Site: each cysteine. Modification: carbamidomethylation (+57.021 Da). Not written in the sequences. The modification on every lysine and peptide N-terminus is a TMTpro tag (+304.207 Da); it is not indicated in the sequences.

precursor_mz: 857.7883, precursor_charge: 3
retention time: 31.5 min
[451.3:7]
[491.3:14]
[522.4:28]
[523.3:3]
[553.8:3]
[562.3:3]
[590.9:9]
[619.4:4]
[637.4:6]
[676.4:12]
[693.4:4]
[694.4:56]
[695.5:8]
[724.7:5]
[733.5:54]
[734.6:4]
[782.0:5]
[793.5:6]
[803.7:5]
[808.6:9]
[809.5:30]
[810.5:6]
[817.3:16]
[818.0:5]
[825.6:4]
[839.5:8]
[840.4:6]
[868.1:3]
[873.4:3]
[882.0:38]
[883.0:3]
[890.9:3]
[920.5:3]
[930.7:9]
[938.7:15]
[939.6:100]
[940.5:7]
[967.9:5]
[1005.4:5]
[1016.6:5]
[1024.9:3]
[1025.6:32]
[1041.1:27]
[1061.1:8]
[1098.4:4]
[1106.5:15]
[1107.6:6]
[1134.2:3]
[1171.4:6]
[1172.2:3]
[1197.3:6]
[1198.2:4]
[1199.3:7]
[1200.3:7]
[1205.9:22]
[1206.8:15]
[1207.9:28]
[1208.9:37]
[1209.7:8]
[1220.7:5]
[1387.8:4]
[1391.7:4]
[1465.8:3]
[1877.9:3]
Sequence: ADAGKEGNNPAEN[+0.9840]GDAK
Confidence in the match: almost certain, 99%
Elemental formula: C89[13C]21H178N24[15N]6O39
Monoisotopic mass: 2570.3394 Da
Explained intensity: 67%
Bonds covered: 11 of 16
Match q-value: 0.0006
Protein match: Non-histone chromosomal protein HMG-17 (HMGN2, P05204)
Protein positions: 60-76
Observed mass: 2570.343 Da
Peaks accounted for:
* 451.3 = y1
* 491.3 = b2
* 522.4 = y2
* 523.3 = y2 13C
* 553.8 = y8(2+)
* 562.3 = b3
* 590.9 = b6(2+)
* 637.4 = y3
* 676.4 = b8(2+) or y4-H2O
* 694.4 = y4
* 695.5 = y4 13C
* 733.5 = b9(2+)
* 782.0 = b10(2+)
* 808.6 = b11-H2O(2+)
* 809.5 = y5
* 810.5 = y5 13C
* 817.3 = b11(2+)
* 882.0 = b12(2+)
* 920.5 = y6-H2O
* 930.7 = b13-H2O(2+)
* 939.6 = b13(2+)
* 1016.6 = b15-H2O(2+)
* 1025.6 = b15(2+)
* 1041.1 = y15(2+)
* 1061.1 = b16(2+)
* 1106.5 = y8
* 1107.6 = y8 13C
* 1391.7 = y11
* 1465.8 = b9
* 1877.9 = b13

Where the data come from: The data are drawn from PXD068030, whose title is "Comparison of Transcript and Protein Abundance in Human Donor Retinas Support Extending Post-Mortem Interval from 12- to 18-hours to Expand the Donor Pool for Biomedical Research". Origin (species): Homo sapiens. The sample: material: retina (macular punch inferior to fovea); mixed in multiplex: post-mortem interval 12 h and 18 h, 7 donors; fraction: high pH fraction 21% acetonitrile. The proteins were cleaved with trypsin. Instrument used: Orbitrap Eclipse. Fragmentation used: CID. The fragment scans are low resolution (about ±0.5 m/z).